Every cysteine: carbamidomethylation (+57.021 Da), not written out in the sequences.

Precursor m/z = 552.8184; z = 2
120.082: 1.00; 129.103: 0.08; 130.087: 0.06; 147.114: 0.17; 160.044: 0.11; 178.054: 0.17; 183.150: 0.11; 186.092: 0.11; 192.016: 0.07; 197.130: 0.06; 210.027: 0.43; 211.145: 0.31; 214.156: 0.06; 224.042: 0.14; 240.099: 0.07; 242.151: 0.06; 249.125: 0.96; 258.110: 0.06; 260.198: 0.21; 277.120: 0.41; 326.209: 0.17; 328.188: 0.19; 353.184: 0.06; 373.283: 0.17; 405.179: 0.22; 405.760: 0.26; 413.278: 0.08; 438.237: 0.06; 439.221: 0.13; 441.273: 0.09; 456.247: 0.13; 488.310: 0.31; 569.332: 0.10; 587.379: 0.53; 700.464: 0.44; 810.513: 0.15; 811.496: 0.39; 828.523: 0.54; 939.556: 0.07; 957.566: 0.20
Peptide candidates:
1. FEQIVDILK: 99%
Chemical formula: C52H85N11O15
Calculated monoisotopic mass: 1103.6227 Da
Observed mass: 1103.622 Da
Termini: one end was not made by the enzyme
Order not shown by the fragments: none
Peak labels: imm(F) 120.082, y1-H2O 129.103, y1-NH3 130.087, y1 147.114, int(QI-CO) 214.156, int(EQ-H2O) 240.099, int(QI) 242.151, a2 249.125, int(EQ) 258.110, y2 260.198, b2 277.120, int(IVD) 328.188, y3 373.283, b3 405.179, y7-H2O²⁺ 405.760, int(IVDI) 441.273, int(QIVD) 456.247, y4 488.310, y5 587.379, y6 700.464, y7-H2O 810.513, y7-NH3 811.496, y7 828.523, y8-H2O 939.556, y8 957.566

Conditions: Sampled organism(s): Candidatus Kuenenia stuttgartensis. Sample conditions: run type: fraction series; strain: CSTR1; material: cell extract; extract: size exclusion fraction F3 (0.5 mL); fraction: F3. Cleavage enzyme: trypsin. The mass spectrometer used was Orbitrap Fusion, with HCD as the fragmentation method.